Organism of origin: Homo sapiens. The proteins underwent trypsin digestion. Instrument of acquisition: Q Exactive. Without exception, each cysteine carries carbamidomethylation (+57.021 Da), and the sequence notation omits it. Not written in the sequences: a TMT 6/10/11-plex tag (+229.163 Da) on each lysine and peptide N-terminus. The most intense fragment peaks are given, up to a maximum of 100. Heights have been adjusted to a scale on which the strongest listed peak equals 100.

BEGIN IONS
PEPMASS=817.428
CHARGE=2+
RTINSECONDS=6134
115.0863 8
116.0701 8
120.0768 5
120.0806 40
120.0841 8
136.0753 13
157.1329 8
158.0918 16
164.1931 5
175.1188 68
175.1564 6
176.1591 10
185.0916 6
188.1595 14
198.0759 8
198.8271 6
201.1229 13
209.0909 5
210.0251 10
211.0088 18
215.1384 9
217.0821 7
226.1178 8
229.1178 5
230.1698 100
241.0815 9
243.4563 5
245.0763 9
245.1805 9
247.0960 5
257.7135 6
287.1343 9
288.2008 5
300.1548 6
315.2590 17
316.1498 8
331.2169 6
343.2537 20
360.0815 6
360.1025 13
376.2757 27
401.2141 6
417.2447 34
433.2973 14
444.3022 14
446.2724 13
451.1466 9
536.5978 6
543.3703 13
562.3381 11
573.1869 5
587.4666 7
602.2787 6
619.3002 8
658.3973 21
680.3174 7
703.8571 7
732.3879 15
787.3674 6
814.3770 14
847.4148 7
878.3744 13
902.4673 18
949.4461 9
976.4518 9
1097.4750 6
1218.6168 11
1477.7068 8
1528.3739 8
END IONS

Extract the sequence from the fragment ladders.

Precursor record: m/z 817.428 | charge 2+ | neutral mass 1632.841 Da.

y fragments, read from the C-terminus, starting with one water and one proton (19.018):
y1 175.1188: +156.1010 = R
y3 417.2447: +242.1259 = tentatively E + L/I, order unknown
y5 619.3002: +202.0555 = tentatively D + S, order unknown
y6 732.3879: +113.0877 = L/I
y7 847.4148: +115.0269 = D
y8 976.4518: +129.0370 = E
Taking the last y ion from MH+ leaves 657.40 = a gap (residues unknown)

b ions: N-terminus first, starting mass one proton (1.007):
b1 343.2537: +342.2464 = L/I with the terminal +229.16
b2 444.3022: +101.0485 = T
b3 543.3703: +99.0681 = V
b4 658.3973: +115.0270 = D
b6 902.4673: +244.0700 = tentatively D + E, or M(+15.99) + P, order unknown

Result: LTVDEDL[gap 202.0555][gap 242.1259]R, incomplete where a mass is shown. Any L could be I.

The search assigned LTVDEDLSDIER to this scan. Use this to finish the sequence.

SD weighs 202.059, for the gap of 202.0555.
IE weighs 242.127, for the gap of 242.1259.
Peptide mass: 1632.841 Da (calculated).

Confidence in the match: 0.99
Marked peaks: 158.0918 is y1-NH3 | 175.1188 is y1 | 230.1698 is intact tag | 287.1343 is y2-NH3 | 315.2590 is a1 | 316.1498 is internal TVD | 343.2537 is b1 | 360.1025 is internal DED | 417.2447 is y3 | 444.3022 is b2 | 543.3703 is b3 | 602.2787 is y5-NH3 | 619.3002 is y5 | 658.3973 is b4 | 732.3879 is y6 | 847.4148 is y7 | 902.4673 is b6 | 976.4518 is y8